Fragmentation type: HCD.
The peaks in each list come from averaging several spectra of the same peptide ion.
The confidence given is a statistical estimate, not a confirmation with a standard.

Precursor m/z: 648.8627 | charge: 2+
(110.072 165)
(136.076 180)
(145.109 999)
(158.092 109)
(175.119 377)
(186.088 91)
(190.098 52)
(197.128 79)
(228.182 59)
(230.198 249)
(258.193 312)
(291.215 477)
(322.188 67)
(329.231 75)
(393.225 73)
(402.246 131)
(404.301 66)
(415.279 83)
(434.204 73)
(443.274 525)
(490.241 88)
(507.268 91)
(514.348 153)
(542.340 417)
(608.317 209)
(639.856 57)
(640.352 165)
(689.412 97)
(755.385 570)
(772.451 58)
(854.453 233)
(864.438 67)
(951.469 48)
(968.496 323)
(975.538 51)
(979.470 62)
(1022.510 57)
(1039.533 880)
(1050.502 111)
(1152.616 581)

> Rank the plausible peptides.
[iTRAQ4plex]-IANVFTNAFR
Conf.: confident

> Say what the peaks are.
  145.109 whole tag
  1039.533 y9+
  755.385 y6+
  443.274 b3+
  542.340 b4+
  175.119 y1+
  968.496 y8+
  258.193 b1+
  230.198 a1+
  854.453 y7+
  608.317 y5+
  640.352 p-NH3++
  514.348 a4+
  158.092 y1-NH3+
  689.412 b5+
  507.268 y4+
  186.088 int(AN)
  490.241 y4-NH3+
  415.279 a3+
  329.231 b2+
  434.204 int(FTNA)
  393.225 y3+
  322.188 y2+
  772.451 b6-H2O+
  1022.510 y9-NH3+
  639.856 p-H2O++
  975.538 b8+
  951.469 y8-NH3+

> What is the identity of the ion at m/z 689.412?
m/z 689.412 is labelled b5+, which refers to the first 5 residues (IANVF), charge 1+.

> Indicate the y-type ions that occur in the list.
y1, y2, y3, y4, y5, y6, y7, y8 and y9.

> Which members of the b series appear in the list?
b1, b2, b3, b4, b5 and b8.